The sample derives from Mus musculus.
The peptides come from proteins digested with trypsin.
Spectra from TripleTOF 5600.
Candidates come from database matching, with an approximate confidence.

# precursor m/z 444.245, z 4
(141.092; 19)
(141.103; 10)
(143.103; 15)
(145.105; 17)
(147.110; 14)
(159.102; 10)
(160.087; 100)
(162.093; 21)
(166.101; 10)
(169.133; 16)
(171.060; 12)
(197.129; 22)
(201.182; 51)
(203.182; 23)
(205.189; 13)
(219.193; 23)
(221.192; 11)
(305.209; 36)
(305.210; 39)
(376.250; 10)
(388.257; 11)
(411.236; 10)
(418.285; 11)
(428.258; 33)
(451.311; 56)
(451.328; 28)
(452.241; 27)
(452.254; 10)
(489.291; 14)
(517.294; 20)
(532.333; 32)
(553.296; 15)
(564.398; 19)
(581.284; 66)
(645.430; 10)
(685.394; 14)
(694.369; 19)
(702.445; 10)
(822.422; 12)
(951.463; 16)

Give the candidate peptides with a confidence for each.
1. [+304.2054]-M[+15.9949]ELQEMQLK[+304.2054] (99%)

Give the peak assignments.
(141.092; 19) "?"
(141.103; 10) "?"
(143.103; 15) "?"
(145.105; 17) "?"
(147.110; 14) "?"
(159.102; 10) "?"
(160.087; 100) "?"
(162.093; 21) "?"
(166.101; 10) "?"
(169.133; 16) "?"
(171.060; 12) "?"
(197.129; 22) "?"
(201.182; 51) "?"
(203.182; 23) "?"
(205.189; 13) "?"
(219.193; 23) "?"
(221.192; 11) "?"
(305.209; 36) "?"
(305.210; 39) "intact tag"
(376.250; 10) "?"
(388.257; 11) "?"
(411.236; 10) "?"
(418.285; 11) "?"
(428.258; 33) "?"
(451.311; 56) "y1+"
(451.328; 28) "?"
(452.241; 27) "b1+"
(452.254; 10) "?"
(489.291; 14) "?"
(517.294; 20) "?"
(532.333; 32) "?"
(553.296; 15) "a2+"
(564.398; 19) "y2+"
(581.284; 66) "b2+"
(645.430; 10) "?"
(685.394; 14) "?"
(694.369; 19) "b3+"
(702.445; 10) "?"
(822.422; 12) "b4+"
(951.463; 16) "b5+"

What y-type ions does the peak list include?
y1 and y2.

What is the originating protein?
Tropomyosin beta chain (Tpm2, P58774), residues 141 to 149.

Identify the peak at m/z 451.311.
That's y1+ at m/z 451.311, in other words the last residue (K), charge 1+.

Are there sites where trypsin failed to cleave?
Zero missed sites.